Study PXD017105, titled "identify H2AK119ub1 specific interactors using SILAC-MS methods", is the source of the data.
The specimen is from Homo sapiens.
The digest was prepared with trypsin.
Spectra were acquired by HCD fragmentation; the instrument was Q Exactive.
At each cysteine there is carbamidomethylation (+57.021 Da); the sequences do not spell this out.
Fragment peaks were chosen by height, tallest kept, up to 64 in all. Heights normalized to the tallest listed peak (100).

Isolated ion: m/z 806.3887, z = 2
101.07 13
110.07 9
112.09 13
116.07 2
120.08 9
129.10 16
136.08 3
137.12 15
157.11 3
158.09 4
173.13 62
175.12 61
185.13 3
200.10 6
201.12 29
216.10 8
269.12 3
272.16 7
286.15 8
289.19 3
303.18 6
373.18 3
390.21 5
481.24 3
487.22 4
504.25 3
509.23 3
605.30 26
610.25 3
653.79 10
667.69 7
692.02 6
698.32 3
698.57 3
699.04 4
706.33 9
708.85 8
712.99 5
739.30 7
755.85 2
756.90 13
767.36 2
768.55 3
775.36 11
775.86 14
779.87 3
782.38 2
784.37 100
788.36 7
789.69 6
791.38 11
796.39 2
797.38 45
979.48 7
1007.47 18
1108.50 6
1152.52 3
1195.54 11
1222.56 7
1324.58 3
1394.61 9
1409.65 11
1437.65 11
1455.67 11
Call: TVAQSQQLETNSQR with a sodium ion in place of a proton (+21.982 Da); the site is not settled
Assignment confidence: 90%
Protein match: Replication factor C subunit 3 (RFC3, P40938)
Peak labels: [(101.07, "Q immonium"), (112.09, "R-NH3 immonium"), (157.11, "y1-H2O"), (158.09, "y1-NH3"), (173.13, "a2"), (175.12, "y1"), (200.10, "internal AQ"), (201.12, "b2"), (216.10, "internal QS"), (272.16, "b3"), (286.15, "y2-NH3"), (303.18, "y2"), (373.18, "y3-NH3"), (390.21, "y3"), (487.22, "y4-NH3"), (504.25, "y4"), (605.30, "y5"), (706.33, "y12++"), (739.30, "y6-NH3"), (797.38, "prec-H2O++"), (979.48, "a9"), (1007.47, "b9"), (1108.50, "y9-NH3"), (1222.56, "b11"), (1394.61, "y12-NH3"), (1437.65, "b13")]